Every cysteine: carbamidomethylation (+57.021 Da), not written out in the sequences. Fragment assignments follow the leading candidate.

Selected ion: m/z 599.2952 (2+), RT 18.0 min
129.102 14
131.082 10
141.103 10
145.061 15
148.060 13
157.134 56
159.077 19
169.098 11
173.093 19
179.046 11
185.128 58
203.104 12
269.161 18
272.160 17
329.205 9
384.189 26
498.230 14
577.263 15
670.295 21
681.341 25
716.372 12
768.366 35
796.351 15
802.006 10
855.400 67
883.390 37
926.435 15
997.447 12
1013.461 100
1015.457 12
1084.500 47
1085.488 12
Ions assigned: y(5) = 681.34, y(6) = 768.37, y(7) = 855.40, y(8) = 926.44, y(9) = 1013.46, y(10) = 1084.50, b(2) = 185.13, b(3) = 272.16, y(9)-H2O^2 = 498.23, a(2) = 157.13, internal AS-CO = 131.08, internal AS = 159.08
Top candidate: IASASSNYQTR
P(correct): 99%
Chemical formula: C49H80N16O19; Theoretical neutral mass: 1196.5786 Da; Explained intensity: 60%; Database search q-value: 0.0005; Protein's organism: Aspergillus oryzae; Observed mass: 1196.576 Da; Peptide ends: one end was not made by the enzyme

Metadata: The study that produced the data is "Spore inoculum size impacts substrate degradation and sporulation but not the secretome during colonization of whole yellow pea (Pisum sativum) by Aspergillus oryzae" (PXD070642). Species in the dataset: Lathyrus oleraceus and Aspergillus oryzae RIB40. Experimental condition: material: aqueous extract of colonized pea; time: 7 days; medium: whole yellow pea (solid-state fermentation). enzyme=trypsin. Instrument | Orbitrap Exploris 480.